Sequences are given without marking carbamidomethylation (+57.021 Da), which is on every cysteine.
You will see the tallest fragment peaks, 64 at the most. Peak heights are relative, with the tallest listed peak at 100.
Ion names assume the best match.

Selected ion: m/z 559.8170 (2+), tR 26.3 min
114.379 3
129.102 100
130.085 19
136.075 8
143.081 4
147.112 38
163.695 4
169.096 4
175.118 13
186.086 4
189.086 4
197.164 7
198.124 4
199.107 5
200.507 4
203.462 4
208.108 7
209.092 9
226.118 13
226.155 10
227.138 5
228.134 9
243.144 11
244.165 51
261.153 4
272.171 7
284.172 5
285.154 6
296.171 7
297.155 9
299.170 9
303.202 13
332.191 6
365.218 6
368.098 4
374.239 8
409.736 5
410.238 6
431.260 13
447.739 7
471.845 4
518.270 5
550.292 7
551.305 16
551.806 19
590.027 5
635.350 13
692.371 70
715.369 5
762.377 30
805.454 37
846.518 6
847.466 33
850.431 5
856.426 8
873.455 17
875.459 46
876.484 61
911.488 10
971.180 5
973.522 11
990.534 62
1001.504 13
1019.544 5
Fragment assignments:
ion	m/z
y1	147.11
y3	303.20
y4	374.24
y5	431.26
y7	635.35
y8	692.37
y9	805.45
y10	876.48
y11	990.53
b2	243.14
b10	873.46
y1-H2O	129.10
y1-NH3	130.09
b2-NH3	226.12
b3-H2O	296.17
b3-NH3	297.16
b4-NH3	410.24
b10-NH3	856.43
prec-NH3^2	551.31
NA internal	186.09
LGG internal	228.13
GAGV internal	285.15
NAL internal	299.17
prec-NH3^2 M+1	551.81
Proposed peptides:
1. KNALGGFGAGVK, probability 99%
Chemical formula: C50H83N15O14; Error: -4.4 ppm; Matched intensity: 60%; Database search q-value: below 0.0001; Protein match: Candidate beta-glycosidase Glycoside hydrolase family 3 (Fjoh_0775, A5FLV3); Protein positions: 399-410

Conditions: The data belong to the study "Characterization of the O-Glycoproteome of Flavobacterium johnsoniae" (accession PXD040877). Source organism: Flavobacterium johnsoniae UW101. Conditions of this sample: strain: UW101; extract: SDS-PAGE gel bands, trypsin digest. The digestion used trypsin. Source instrument: Orbitrap Fusion Lumos.